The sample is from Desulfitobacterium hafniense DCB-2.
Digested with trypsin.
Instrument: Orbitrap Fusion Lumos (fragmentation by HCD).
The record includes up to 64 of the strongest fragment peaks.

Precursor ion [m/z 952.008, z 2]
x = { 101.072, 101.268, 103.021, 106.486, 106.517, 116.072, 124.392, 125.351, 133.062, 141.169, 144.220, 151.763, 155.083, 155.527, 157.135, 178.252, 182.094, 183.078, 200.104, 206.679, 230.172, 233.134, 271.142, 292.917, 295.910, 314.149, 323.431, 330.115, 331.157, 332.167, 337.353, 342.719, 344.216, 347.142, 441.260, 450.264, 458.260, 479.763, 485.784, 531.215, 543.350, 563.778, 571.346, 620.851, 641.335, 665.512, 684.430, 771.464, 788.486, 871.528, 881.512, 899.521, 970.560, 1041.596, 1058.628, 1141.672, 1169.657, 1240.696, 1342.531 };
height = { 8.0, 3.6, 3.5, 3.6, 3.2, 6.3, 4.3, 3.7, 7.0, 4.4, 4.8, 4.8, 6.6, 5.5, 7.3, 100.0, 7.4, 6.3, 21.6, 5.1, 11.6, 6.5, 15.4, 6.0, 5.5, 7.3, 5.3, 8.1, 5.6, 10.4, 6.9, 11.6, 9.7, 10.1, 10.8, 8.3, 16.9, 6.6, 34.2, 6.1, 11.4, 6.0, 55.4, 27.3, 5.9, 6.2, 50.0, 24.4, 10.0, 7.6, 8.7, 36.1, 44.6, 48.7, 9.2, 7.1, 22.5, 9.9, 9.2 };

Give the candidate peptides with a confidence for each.
- [TMT6plex]-NNILSQAAQAM[Oxidation]LAQAN: 0.99

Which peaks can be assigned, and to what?
571.346 -> b3, 684.430 -> b4, 1041.596 -> b8, 970.560 -> b7, 899.521 -> b6, 771.464 -> b5, 1169.657 -> b9, 200.104 -> int QA, 458.260 -> b2, 271.142 -> int QAA, 230.172 -> cleaved tag, 543.350 -> a3, 332.167 -> int AM[Oxidation]L, 347.142 -> int QAM[Oxidation], 1240.696 -> b10, 344.216 -> b1, 881.512 -> b6-H2O, 101.072 -> Imm-Q, 871.528 -> a6, 314.149 -> y3-H2O, 133.062 -> y1

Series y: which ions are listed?
y1.

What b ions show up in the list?
b1, b2, b3, b4, b5, b6, b7, b8, b9 and b10.

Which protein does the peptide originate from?
Flagellin (Dhaf_4189, B8FTV4), residues 359 to 374.